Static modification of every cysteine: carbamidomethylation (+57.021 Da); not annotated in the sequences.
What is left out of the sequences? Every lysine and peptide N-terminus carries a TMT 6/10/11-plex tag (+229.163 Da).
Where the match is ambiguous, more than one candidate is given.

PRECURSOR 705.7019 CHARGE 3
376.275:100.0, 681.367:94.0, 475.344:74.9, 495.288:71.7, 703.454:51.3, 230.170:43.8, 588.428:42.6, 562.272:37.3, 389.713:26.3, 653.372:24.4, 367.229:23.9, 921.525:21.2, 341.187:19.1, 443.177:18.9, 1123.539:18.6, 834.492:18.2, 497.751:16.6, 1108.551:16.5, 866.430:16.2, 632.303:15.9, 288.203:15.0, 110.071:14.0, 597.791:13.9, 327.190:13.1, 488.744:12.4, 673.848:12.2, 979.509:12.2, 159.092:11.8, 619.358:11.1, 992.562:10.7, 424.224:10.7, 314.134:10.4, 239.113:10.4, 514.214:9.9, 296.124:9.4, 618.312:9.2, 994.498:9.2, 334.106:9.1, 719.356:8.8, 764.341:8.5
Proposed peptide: HQWPSEEASMDLVK
Certainty: 0.99
Error: -1.6 ppm; Matched intensity: 89%; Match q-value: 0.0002; Precursor neutral mass: 2114.084 Da
Fragment ions:
* 376.275 = y1 +K
* 475.344 = y2 +V
* 588.428 = y3 +L
* 703.454 = y4 +D
* 834.492 = y5 +M
* 921.525 = y6 +S
* 992.562 = y7 +A
* 367.229 = b1 +H
* 495.288 = b2 +Q
* 681.367 = b3 +W
* 341.187 = b3²⁺
* 389.713 = b4²⁺ +P
* 994.498 = b6 +SE
* 497.751 = b6²⁺
* 1123.539 = b7 +E
* 562.272 = b7²⁺
* 597.791 = b8²⁺ +A
* 764.341 = b11²⁺ +SMD
* 866.430 = y13-NH3²⁺
* 424.224 = b5-H2O²⁺
* 488.744 = b6-H2O²⁺
* 632.303 = b9-H2O²⁺
* 653.372 = a3
* 296.124 = int. PSE-H2O
* 314.134 = int. PSE
* 334.106 = int. SMD
* 443.177 = int. PSEE
* 514.214 = int. PSEEA
* 110.071 = imm(H)
* 159.092 = imm(W)
* 230.170 = tag ion

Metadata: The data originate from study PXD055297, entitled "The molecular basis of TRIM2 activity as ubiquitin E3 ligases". The study covers Homo sapiens and Mus musculus. Experimental condition: method: TMT isobaric labelling, high pH reversed-phase fractionation, nanoLC-MS/MS DDA; fraction: fraction 10. Proteolysis: trypsin. Precursor fragmentation: HCD.